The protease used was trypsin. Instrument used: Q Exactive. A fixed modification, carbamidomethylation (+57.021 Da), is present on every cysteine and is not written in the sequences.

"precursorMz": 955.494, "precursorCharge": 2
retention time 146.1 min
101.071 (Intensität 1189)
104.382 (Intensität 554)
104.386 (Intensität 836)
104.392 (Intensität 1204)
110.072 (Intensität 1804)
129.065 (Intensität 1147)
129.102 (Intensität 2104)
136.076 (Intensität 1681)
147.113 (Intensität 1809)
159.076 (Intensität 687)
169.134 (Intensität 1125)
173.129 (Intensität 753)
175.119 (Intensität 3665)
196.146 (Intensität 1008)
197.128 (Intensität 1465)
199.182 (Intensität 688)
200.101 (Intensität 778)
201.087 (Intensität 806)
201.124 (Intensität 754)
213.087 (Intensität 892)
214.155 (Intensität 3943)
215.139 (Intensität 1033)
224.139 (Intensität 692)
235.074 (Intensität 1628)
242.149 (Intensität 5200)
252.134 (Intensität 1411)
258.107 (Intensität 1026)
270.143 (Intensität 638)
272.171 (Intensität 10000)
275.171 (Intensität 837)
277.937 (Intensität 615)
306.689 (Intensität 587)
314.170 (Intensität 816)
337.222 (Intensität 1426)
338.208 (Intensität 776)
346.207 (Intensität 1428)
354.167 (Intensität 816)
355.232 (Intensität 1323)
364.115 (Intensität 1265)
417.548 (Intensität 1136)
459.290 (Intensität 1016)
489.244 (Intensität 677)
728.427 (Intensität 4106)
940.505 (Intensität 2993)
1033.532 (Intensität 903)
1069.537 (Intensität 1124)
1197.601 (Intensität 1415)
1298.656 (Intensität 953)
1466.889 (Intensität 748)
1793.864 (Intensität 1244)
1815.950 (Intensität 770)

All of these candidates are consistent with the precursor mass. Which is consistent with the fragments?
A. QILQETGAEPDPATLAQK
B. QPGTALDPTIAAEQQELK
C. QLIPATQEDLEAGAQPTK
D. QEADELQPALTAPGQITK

The answer is A.

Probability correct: 0.99
Fragment annotation: 101.071: a1 | 129.102: y1-H2O | 147.113: y1 | 214.155: a2 | 224.139: b2-H2O | 242.149: b2 | 252.134: int PAT-H2O | 258.107: int GAE | 270.143: int PAT | 275.171: y2 | 337.222: b3-H2O | 338.208: b3-NH3 | 346.207: y3 | 355.232: b3 | 459.290: y4 | 728.427: y7 | 940.505: y9 | 1069.537: y10 | 1197.601: y12 | 1298.656: y13